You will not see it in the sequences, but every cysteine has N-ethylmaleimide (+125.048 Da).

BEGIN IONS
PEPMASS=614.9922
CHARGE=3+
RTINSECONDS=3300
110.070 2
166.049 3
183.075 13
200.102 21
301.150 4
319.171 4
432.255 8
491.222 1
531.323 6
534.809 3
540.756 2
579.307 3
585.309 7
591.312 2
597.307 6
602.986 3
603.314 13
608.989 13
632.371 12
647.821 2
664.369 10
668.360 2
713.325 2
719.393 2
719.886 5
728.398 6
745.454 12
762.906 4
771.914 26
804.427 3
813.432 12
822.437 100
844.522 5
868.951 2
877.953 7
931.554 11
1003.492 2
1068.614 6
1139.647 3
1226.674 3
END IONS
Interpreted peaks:
| m/z | ion |
|---|---|
| 319.171 | y3 +SGR |
| 432.255 | y4 +L |
| 531.323 | y5 +V |
| 632.371 | y6 +T |
| 745.454 | y7 +L |
| 844.522 | y8 +V |
| 931.554 | y9 +S |
| 1068.614 | y10 +H |
| 534.809 | y10++ |
| 1139.647 | y11 +A |
| 1226.674 | y12 +S |
| 664.369 | y13++ +T |
| 728.398 | y14++ +Q |
| 771.914 | y15++ +S |
| 822.437 | y16++ +T |
| 591.312 | y17+++ +Q |
| 200.102 | b2 +AQ |
| 301.150 | b3 +T |
| 762.906 | b15++ |
| 719.393 | y14-H2O++ |
| 719.886 | y14-NH3++ |
| 813.432 | y16-H2O++ |
| 877.953 | y17-NH3++ |
| 183.075 | b2-NH3 |
| 491.222 | b10-H2O++ |
| 540.756 | b11-H2O++ |
| 647.821 | b13-H2O++ |
| 608.989 | precursor-H2O+++ |
| 110.070 | imm H |
Possible peptides:
- AQTSQTSAHSVLTVLSGR, almost certain
Molecular formula: C76H131N25O28
Calculated monoisotopic mass: 1841.9595 Da
Error: -2.6 ppm
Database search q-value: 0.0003
Measured neutral mass: 1841.955 Da
Stretches of unproven order: S16-R18

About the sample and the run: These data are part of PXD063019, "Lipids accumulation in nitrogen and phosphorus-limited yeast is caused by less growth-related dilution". The study covers Yarrowia lipolytica and Rhodotorula toruloides. Experimental condition: strain: IFO0880; material: cells; method: label-free data-dependent acquisition, Orbitrap Fusion Lumos. Proteolytic enzyme: trypsin. Fragmentation was done with HCD.